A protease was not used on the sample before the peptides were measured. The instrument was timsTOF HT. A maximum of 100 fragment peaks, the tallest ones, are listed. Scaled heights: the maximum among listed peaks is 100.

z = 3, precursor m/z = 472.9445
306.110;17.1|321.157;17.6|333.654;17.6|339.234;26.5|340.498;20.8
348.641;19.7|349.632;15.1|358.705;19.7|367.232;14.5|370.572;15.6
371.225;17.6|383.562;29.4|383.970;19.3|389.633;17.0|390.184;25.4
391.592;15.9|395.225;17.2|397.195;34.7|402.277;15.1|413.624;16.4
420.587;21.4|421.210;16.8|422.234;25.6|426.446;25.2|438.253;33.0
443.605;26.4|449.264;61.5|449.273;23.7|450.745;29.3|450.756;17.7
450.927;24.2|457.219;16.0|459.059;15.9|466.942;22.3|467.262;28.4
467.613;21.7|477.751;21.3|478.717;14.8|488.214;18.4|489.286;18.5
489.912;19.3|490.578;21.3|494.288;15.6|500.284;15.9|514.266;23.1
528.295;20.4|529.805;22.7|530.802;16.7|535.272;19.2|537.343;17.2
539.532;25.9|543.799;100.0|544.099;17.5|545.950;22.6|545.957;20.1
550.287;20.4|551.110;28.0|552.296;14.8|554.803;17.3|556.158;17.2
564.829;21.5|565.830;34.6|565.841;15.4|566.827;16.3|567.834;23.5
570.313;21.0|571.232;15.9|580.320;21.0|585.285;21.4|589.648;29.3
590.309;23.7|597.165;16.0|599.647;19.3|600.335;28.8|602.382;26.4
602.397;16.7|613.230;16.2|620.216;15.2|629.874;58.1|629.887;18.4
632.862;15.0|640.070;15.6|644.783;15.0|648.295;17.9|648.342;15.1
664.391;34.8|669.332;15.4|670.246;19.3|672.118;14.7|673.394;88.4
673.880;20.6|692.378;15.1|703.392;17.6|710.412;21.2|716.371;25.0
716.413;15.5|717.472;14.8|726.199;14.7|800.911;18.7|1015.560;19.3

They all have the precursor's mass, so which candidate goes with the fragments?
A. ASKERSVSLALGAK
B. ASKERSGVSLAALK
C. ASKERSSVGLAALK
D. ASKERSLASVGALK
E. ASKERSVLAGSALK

Answer: B, ASKERSGVSLAALK.

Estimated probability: 99%
Peak assignments:
371.225,y8-NH3²⁺
402.277,y4
449.264,y13³⁺
466.942,precursor-H2O³⁺
467.262,precursor-NH3³⁺
543.799,b11²⁺
565.830,y11²⁺
570.313,b12-H2O²⁺
602.382,y6
629.874,y12²⁺
664.391,y13-H2O²⁺
673.394,y13²⁺
716.371,b7
1015.560,b10